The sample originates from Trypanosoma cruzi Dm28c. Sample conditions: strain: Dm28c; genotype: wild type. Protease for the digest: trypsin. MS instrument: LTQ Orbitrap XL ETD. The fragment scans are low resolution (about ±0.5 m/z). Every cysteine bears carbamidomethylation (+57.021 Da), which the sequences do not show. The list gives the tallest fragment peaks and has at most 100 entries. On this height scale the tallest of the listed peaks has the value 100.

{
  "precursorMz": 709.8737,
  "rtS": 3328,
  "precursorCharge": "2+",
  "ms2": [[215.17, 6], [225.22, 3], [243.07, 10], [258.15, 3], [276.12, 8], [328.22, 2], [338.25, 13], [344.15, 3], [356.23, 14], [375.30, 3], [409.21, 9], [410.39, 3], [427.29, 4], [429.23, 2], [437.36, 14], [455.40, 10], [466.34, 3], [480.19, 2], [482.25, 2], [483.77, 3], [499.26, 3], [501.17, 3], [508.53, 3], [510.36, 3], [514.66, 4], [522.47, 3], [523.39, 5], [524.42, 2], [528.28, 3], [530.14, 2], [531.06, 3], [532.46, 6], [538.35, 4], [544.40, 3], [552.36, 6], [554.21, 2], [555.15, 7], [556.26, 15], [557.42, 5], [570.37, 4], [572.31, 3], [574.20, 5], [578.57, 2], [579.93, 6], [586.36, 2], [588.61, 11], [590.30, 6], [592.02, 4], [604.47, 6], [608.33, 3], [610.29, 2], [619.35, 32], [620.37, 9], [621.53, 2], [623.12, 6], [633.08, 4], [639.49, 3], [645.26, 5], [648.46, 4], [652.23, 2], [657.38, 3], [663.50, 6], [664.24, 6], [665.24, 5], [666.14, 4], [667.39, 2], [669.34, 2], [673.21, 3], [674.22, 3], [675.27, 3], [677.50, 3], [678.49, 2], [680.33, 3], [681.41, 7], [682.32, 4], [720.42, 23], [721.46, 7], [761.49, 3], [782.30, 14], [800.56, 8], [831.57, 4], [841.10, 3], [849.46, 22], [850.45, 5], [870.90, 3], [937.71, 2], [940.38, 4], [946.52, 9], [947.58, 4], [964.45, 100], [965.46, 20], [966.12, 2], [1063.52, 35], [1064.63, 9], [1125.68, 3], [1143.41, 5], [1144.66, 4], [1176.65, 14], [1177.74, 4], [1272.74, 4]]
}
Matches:
1. ELLVDETPFVEK - almost certain, 99%
Formula: C65H103N13O22; Calculated mass: 1417.7341 Da; Error: -0.9 ppm; Species: Trypanosoma cruzi; Stretches of unproven order: E1-L2, P8-F9, E11-K12
Peak identities: 964.45 = y_8; 1063.52 = y_9; 619.35 = y_5; 720.42 = y_6; 849.46 = y_7; 965.46 = y_8 13C; 437.36 = b_4-H2O; 356.23 = b_3; 782.30 = b_7-H2O; 1176.65 = y_10; 338.25 = b_3-H2O; 455.40 = b_4; 243.07 = b_2; 946.52 = y_8-H2O; 1064.63 = y_9 13C; 620.37 = y_5 13C; 276.12 = y_2; 800.56 = b_7; 681.41 = b_6-H2O; 721.46 = y_6 13C; 552.36 = b_5-H2O; 215.17 = a_2; 850.45 = y_7 13C; 570.37 = b_5; 947.58 = y_8-H2O 13C; 682.32 = b_6-H2O 13C; 427.29 = a_4; 1177.74 = y_10 13C; 1125.68 = b_10-H2O; 225.22 = b_2-H2O; 375.30 = y_3; 258.15 = y_2-H2O; 328.22 = a_3